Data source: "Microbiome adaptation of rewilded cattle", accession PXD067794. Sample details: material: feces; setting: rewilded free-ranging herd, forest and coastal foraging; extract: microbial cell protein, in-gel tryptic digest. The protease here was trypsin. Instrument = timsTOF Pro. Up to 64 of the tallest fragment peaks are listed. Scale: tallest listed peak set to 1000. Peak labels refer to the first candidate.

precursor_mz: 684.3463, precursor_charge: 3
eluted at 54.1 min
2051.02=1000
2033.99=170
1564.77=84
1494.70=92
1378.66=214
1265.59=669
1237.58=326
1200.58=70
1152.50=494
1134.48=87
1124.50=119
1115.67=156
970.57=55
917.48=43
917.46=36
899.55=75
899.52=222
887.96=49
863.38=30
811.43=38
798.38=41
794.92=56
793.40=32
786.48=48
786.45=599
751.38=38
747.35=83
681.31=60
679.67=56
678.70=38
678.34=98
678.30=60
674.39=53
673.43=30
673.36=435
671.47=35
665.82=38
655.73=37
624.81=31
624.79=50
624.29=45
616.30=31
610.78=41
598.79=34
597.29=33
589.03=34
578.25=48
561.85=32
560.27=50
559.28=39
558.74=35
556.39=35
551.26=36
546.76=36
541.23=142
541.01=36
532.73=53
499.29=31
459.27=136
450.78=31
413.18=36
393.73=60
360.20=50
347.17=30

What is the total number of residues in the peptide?
19 residues in total.

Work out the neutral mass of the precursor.
The m/z less the proton mass (1.00728), all multiplied by 3, is 2050.017 Da.

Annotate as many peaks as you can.
2051.02 → p
1265.59 → b12
786.45 → y7
1152.50 → b11
673.36 → y6
1237.58 → a12
899.52 → y8
1378.66 → b13
541.23 → b10++
459.27 → y4
1124.50 → a11
678.34 → p-H2O+++
1134.48 → b11-H2O
747.35 → b14++
393.73 → y7++
681.31 → b13-NH3++
970.57 → y9
532.73 → b10-NH3++
360.20 → y3
624.79 → b12-NH3++
624.29 → b12-H2O++
551.26 → b5
347.17 → b3

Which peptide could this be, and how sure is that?
AM[Oxidation]KGFGTDEQAIIDVVANR
Est. probability: 99%

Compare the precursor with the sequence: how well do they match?
Computed m/z 684.3457, giving +0.8 ppm error.